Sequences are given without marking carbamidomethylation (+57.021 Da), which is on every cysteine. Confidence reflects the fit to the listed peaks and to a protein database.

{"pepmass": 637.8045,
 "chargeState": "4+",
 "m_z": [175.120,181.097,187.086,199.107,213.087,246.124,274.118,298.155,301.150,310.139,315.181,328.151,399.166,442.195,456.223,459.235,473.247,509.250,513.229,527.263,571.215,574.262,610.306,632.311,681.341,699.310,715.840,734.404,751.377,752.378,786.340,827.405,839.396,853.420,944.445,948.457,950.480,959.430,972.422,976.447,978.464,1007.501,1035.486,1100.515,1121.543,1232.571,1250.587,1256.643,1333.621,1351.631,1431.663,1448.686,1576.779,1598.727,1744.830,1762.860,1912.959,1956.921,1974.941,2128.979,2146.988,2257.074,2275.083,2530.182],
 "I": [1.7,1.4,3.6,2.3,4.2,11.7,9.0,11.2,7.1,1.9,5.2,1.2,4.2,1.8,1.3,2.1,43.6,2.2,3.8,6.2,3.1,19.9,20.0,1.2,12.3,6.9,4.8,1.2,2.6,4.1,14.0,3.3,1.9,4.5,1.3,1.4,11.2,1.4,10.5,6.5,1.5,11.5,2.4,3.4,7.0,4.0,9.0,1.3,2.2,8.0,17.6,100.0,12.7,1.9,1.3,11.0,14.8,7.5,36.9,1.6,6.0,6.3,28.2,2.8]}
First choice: SWKGDPDWKPTENGPTAAHPNSR
Assignment confidence: 0.99
Alternative assignments: none close
Precursor error: -0.1 ppm | Explained intensity: 86% | Backbone bonds with an ion: 18 of 22 | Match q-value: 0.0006 | Protein match: phosphoenolpyruvate carboxykinase (GTP) (NEMVEDRAFT_v1g166166, A7S416) | Taxon: Nematostella vectensis | Observed mass: 2547.189 Da
Ions assigned:
  175.120 y1
  181.097 int(PT-H2O)
  199.107 int(PT)
  213.087 int(DP)
  246.124 a2
  274.118 b2
  301.150 int(KGD)
  310.139 int(PTE-H2O)
  315.181 int(WK)
  328.151 int(PTE)
  399.166 int(PDW)
  442.195 int(PTEN)
  456.223 y4-NH3
  459.235 b4
  473.247 y4
  527.263 int(PDWK)
  574.262 b5
  610.306 y5
  681.341 y6
  715.840 y14-H2O²⁺
  752.378 y7
  786.340 b7
  853.420 y8
  950.480 y9
  972.422 b8
  1007.501 y10
  1100.515 b9
  1121.543 y11
  1232.571 y12-H2O
  1250.587 y12
  1333.621 y13-H2O
  1351.631 y13
  1431.663 y14-NH3
  1448.686 y14
  1576.779 y15
  1598.727 b14
  1762.860 y16
  1956.921 y18-H2O
  1974.941 y18
  2128.979 y20-H2O
  2146.988 y20
  2257.074 y21-H2O
  2275.083 y21

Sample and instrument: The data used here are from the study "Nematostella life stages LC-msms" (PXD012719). The sample material stems from Nematostella vectensis. Enzyme: trypsin. Spectrometer: Q Exactive. Where isotope peaks gave a fragment's charge, it was converted to its singly charged m/z.